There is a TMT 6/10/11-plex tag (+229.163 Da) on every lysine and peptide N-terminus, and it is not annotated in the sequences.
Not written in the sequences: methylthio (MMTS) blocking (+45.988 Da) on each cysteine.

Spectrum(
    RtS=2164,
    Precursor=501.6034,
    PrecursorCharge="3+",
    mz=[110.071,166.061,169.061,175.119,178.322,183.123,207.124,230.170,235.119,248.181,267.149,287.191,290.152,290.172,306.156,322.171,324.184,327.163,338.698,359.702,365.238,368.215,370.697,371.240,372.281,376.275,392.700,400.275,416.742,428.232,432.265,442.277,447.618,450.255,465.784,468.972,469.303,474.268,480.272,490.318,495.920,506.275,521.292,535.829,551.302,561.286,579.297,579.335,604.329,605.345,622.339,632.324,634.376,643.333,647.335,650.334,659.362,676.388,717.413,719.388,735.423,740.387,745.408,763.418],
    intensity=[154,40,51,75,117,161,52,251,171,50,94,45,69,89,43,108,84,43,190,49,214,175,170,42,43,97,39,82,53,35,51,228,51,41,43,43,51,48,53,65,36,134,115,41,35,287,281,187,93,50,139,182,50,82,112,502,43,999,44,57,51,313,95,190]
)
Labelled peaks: {"y6-CH4SO": 676.388, "b4": 650.334, "y6": 740.387, "b3-H2O": 561.286, "b3": 579.297, "whole tag": 230.170, "y4-CH4SO": 442.277, "b5": 763.418, "y6-CH4SO^2+": 338.698, "y5-CH4SO": 579.335, "b4-H2O": 632.324, "y6^2+": 370.697, "imm. H": 110.071, "a4": 622.339, "y4": 506.275, "y5^2+": 322.171, "b5-H2O": 745.408, "y5-CH4SO^2+": 290.172, "y5": 643.333, "y1": 175.119, "precursor-CH4SO^3+": 480.272, "a5": 735.423, "internal-PHA": 306.156, "y3-CH4SO": 371.240, "a3": 551.302}
Top hit: EGYALPHAIM[+15.9949]R - 99%
Precursor error: -2.0 ppm
Intensity explained: 64%
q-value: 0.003
Cleavage: one end was not made by the enzyme

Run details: The sample analysed here came from Mus musculus. Recorded for this sample: strain: C57BL/6J; material: quadriceps muscle; extract: TiO2 phosphopeptide enrichment (acetyl-lysine flow-through); sex: female; mixed groups: young, aged, aged + Corylin, pooled reference. Cleaved with trypsin. The data come from Orbitrap Fusion Lumos.